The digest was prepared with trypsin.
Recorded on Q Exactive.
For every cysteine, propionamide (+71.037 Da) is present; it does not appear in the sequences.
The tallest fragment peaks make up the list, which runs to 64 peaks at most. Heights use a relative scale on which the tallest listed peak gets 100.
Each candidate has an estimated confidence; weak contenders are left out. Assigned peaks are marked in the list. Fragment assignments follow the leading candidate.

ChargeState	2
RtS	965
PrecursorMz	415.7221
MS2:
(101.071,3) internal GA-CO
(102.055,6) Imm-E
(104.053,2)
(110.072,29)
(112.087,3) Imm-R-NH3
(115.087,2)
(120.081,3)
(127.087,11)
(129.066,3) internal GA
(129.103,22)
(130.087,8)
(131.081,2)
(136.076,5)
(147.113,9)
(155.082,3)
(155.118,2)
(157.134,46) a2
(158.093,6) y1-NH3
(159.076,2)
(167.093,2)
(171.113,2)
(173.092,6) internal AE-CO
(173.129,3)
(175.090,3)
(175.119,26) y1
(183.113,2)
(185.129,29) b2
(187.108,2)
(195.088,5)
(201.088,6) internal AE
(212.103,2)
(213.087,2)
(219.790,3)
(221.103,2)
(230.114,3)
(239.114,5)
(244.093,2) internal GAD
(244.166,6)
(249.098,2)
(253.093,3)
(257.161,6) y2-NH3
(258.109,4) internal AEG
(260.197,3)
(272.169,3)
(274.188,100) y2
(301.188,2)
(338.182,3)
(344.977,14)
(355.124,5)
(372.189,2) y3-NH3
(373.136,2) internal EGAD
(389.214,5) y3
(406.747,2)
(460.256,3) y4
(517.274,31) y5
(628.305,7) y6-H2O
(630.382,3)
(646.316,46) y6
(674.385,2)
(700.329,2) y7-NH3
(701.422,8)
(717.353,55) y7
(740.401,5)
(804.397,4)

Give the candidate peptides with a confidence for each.
* IAEGADVR | 99%

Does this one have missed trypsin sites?
Zero.